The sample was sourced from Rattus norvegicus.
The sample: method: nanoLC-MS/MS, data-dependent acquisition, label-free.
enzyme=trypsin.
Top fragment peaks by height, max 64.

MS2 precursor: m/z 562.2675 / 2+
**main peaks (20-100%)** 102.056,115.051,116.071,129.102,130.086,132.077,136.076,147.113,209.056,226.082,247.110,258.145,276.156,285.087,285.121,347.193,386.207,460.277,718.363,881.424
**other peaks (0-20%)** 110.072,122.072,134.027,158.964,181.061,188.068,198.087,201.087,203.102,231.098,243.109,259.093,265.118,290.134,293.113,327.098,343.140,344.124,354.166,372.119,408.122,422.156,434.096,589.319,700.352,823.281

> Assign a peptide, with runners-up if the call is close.
NQYEQ(deam)LAEK - 0.99

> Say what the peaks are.
102.056 = immonium E, 129.102 = y1-H2O, 130.086 = y1-NH3, 136.076 = immonium Y, 147.113 = y1, 226.082 = b2-NH3, 243.109 = b2, 258.145 = y2-H2O, 276.156 = y2, 347.193 = y3, 422.156 = int(YEQ(deam)), 460.277 = y4, 589.319 = y5, 700.352 = y6-H2O, 718.363 = y6, 881.424 = y7